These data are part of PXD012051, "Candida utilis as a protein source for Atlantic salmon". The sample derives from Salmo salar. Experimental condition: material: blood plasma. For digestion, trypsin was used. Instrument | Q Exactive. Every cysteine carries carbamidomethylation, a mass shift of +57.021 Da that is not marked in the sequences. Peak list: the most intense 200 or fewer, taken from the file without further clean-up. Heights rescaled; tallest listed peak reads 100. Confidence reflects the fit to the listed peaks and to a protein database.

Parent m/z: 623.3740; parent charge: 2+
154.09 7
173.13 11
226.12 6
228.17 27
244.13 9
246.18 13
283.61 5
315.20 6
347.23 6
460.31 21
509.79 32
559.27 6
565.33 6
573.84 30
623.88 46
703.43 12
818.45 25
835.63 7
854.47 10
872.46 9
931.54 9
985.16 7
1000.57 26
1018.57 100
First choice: VKSIDKDLTVK, probability 0.99
Mods: none
Calculated mass: 1244.7340 Da
Mass error: -0.4 ppm
Intensity explained: 74%
Bonds covered: 8 of 10
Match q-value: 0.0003
Observed mass: 1244.733 Da
Order not shown by the fragments: K6-D7, V10-K11
Assignments: 228.17 [b2], 244.13 [DK internal], 246.18 [y2], 315.20 [b3], 347.23 [y3], 460.31 [y4], 509.79 [y9^2], 565.33 [y10-NH3^2], 573.84 [y10^2], 703.43 [y6], 818.45 [y7], 931.54 [y8], 1000.57 [b9], 1018.57 [y9]